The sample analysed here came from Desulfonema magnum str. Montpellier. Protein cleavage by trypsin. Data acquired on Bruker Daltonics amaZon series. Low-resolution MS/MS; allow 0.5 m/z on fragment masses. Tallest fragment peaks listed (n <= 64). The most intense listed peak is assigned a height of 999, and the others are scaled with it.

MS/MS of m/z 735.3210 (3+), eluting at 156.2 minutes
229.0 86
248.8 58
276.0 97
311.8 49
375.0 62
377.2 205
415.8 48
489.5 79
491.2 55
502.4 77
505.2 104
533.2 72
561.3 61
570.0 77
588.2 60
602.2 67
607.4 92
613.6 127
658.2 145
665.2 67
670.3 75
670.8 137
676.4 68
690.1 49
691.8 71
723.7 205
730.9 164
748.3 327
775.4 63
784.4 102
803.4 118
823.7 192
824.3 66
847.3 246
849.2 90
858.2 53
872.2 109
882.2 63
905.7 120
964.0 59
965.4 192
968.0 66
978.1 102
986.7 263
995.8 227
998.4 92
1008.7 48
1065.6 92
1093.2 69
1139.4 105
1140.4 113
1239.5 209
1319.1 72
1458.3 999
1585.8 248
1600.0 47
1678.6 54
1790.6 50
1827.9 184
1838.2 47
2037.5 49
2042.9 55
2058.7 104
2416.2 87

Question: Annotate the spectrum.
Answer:
276.0,y2
377.2,y3
505.2,y4
748.3,y6
847.3,y7
1065.6,y9
533.2,y9++
691.8,y12++
995.8,y17++
491.2,b4
676.4,b6
1139.4,b10
613.6,b11++
1827.9,b16
965.4,b17++
602.2,y5-H2O
986.7,y17-H2O++
588.2,b5-NH3
658.2,b6-H2O
561.3,b10-H2O++
670.3,b12-H2O++
905.7,b16-H2O++

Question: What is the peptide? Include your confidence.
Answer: TLFENAFNAMSMVQDQTEK (0.99)

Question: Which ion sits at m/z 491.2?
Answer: m/z 491.2: b4, the first 4 residues (TLFE), charge 1+.

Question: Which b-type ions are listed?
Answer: b4, b6, b10, b11, b16 and b17.